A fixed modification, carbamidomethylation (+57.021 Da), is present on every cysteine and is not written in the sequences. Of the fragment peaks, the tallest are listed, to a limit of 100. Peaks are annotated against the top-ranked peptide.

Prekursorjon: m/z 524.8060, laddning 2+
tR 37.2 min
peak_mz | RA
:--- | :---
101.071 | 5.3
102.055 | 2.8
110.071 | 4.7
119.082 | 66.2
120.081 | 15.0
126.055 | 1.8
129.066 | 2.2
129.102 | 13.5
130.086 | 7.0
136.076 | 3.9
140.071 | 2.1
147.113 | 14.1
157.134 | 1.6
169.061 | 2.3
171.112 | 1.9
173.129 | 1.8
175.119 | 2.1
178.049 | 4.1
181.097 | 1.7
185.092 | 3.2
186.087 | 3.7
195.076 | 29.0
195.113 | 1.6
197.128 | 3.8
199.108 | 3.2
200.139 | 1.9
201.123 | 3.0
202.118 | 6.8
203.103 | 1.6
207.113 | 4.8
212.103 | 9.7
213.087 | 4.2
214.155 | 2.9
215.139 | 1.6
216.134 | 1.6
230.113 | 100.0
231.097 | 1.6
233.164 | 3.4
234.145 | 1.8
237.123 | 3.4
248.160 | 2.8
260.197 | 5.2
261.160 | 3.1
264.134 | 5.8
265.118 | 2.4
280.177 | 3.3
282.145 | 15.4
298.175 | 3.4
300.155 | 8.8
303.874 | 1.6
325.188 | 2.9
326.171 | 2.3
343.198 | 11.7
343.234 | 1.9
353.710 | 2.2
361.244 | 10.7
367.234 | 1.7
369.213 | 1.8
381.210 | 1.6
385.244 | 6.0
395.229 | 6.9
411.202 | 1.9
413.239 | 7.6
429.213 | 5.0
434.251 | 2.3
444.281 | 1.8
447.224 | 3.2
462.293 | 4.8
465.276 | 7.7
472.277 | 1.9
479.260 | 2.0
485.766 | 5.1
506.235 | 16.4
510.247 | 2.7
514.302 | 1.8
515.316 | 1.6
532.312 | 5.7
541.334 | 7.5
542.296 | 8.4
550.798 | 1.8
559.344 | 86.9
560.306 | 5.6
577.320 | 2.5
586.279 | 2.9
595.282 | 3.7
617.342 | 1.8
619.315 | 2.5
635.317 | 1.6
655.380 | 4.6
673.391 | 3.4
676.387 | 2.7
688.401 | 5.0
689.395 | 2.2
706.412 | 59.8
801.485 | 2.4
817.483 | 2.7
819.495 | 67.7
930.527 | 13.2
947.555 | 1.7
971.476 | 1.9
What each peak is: 147.11 y1, 260.20 y2, 361.24 y3, 462.29 y4, 559.34 y5, 280.18 y5²⁺, 706.41 y6, 353.71 y6²⁺, 819.50 y7, 947.56 y8, 230.11 b2, 343.20 b3, 129.10 y1-H2O, 130.09 y1-NH3, 343.23 y3-H2O, 444.28 y4-H2O, 541.33 y5-H2O, 688.40 y6-H2O, 801.49 y7-H2O, 930.53 y8-NH3, 465.28 y8-H2O²⁺, 212.10 b2-H2O, 213.09 b2-NH3, 325.19 b3-H2O, 326.17 b3-NH3, 202.12 a2, 171.11 int. PT-CO, 181.10 int. PT-H2O, 185.09 int. TT-H2O, 197.13 int. TI-H2O, 199.11 int. PT, 203.10 int. TT, 215.14 int. TI, 233.16 int. IF-CO, 261.16 int. IF, 282.15 int. PTT-H2O, 300.16 int. PTT, 413.24 int. PTTI, 447.22 int. FPTT, 101.07 imm. Q, 120.08 imm. F
Peptide: TQIFPTTIK
Chance of being right: 99%
Alternative assignments: -
PTMs: none
Monoisotopic mass: 1047.5964 Da
Matched intensity: 66%
Bond coverage: 8 of 8
Protein's organism: Homo sapiens
Neutral mass: 1047.597 Da
Order not shown by the fragments: none

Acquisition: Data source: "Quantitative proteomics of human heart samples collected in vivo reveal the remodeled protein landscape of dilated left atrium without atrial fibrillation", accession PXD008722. Biological source: Homo sapiens. Recorded for this sample: material: right atrium biopsy; clinical group: mitral valve regurgitation; fraction: 11. Proteins were cut into peptides with trypsin. Acquired on Q Exactive with HCD.